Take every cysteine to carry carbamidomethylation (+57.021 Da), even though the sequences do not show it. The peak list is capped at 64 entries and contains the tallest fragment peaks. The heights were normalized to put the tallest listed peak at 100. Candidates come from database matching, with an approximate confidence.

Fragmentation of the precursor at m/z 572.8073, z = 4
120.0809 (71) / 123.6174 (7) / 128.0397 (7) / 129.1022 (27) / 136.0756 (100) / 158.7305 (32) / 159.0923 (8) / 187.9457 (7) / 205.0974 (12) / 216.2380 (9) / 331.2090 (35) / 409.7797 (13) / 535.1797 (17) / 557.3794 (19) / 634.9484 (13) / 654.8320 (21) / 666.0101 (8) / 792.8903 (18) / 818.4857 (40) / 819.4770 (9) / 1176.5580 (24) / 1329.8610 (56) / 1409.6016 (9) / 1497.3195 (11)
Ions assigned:
imm. Y 136.0756
imm. F 120.0809
y8 818.4857
y3 331.2090
b11-H2O 1176.5580
y5 557.3794
b15++ 792.8903
internal FG 205.0974
Suggested sequence: KSFKPDFGAESIYGGFLLGVR
Confidence: tentative
Other possibilities: nothing close

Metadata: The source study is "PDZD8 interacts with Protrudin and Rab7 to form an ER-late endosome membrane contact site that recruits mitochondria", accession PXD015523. Sample: Homo sapiens. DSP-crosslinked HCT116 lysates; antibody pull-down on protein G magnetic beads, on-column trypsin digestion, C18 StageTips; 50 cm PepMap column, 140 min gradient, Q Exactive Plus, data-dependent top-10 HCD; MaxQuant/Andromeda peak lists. Protein cleavage by trypsin. The instrument used was Q Exactive Plus. Fragments with a clear isotope pattern were recalculated as singly charged ions.